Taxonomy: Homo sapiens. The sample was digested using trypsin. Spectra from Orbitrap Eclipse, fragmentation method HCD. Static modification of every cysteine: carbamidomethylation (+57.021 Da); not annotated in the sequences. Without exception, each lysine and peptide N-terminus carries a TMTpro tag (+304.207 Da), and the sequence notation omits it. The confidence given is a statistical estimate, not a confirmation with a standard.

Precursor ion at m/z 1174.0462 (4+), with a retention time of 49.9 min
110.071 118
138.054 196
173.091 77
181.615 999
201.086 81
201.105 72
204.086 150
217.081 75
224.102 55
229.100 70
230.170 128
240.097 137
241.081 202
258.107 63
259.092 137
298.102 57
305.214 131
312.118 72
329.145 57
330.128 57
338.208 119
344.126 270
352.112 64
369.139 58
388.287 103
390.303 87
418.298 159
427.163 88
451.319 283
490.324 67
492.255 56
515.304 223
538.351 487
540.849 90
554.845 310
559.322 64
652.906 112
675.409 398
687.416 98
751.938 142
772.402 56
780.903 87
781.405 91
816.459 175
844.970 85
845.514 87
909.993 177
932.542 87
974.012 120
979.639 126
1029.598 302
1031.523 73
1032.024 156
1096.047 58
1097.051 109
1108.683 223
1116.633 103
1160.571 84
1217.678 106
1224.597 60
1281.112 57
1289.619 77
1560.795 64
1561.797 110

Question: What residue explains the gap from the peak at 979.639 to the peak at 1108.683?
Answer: The difference is 129.044, which corresponds to glutamate (E), residue mass 129.043.

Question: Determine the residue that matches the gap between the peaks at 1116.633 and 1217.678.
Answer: The spacing of 101.045 matches threonine (T), whose residue mass is 101.048.

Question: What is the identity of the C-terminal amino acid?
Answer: K = lysine.

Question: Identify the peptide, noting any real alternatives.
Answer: {"IKEEPVS(ph)EEGEEDEEQEAEEEPMDTSPSGLHSK": 0.99}

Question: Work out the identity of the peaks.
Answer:
538.351 → y2
675.409 → y3
554.845 → b4^2
1029.598 → y7
451.319 → y1
344.126 → PMD internal
1108.683 → b4
515.304 → y7^2
241.081 → EE-18 internal
816.459 → b9-98^2
418.298 → b1
1032.024 → b13-98^2 M+1
751.938 → b8-98^2
240.097 → EQ-18 internal
259.092 → EE internal
305.214 → cleaved tag
979.639 → b3
974.012 → b12-98^2
338.208 → y3^2
110.071 → Imm-H
652.906 → b6^2
1561.797 → y12 M+1
1217.678 → y9
1116.633 → y8
687.416 → b7-98^2
781.405 → y12^2 M+1
390.303 → a1
780.903 → y12^2
932.542 → y6
845.514 → y5
844.970 → b10-98^2
1160.571 → b15-98^2
201.086 → EA internal
173.091 → EA-28 internal
217.081 → DT internal
1031.523 → b13-98^2
312.118 → EAE-18 internal
201.105 → PM-28 internal
229.100 → PM internal
490.324 → b3^2
1560.795 → y12
258.107 → EQ internal
1224.597 → b16-98^2
1096.047 → b14-98^2
329.145 → QEA internal
330.128 → EAE internal
492.255 → PSGLH internal

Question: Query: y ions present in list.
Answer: y1, y2, y3, y5, y6, y7, y8, y9 and y12.